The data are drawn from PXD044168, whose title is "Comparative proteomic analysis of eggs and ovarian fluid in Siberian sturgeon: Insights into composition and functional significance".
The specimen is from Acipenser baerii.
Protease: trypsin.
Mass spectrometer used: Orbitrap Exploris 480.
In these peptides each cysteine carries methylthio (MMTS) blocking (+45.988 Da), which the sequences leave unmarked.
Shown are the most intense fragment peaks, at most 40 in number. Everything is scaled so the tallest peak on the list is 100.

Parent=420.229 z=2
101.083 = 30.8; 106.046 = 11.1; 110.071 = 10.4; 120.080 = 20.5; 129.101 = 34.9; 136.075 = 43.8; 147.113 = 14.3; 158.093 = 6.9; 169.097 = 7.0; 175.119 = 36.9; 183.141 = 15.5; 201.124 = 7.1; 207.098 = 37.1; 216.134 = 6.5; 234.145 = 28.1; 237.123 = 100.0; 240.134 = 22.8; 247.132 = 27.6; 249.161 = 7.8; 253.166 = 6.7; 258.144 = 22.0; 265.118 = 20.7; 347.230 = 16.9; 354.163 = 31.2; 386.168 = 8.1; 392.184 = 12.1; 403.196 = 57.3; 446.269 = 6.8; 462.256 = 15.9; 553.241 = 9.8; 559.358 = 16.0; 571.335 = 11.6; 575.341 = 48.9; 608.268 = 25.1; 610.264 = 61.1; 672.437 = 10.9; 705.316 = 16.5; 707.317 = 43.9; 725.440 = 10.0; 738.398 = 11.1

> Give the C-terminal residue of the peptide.
That is lysine (K).

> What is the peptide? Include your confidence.
1. TYLDISK 99%

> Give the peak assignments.
y1 at 147.113, y2 at 234.145, y3 at 347.230, y4 at 462.256, y5 at 575.341, y6 at 738.398, b2 at 265.118, y1-H2O at 129.101, y2-H2O at 216.134, a2 at 237.123, internal YLD at 392.184, immonium Y at 136.075

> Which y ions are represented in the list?
y1, y2, y3, y4, y5 and y6.

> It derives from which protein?
Transcobalamin-2 (EOD39_15002, A0A662YLW1, Acipenser ruthenus), residues 127 to 133 (shared; other genes: 1).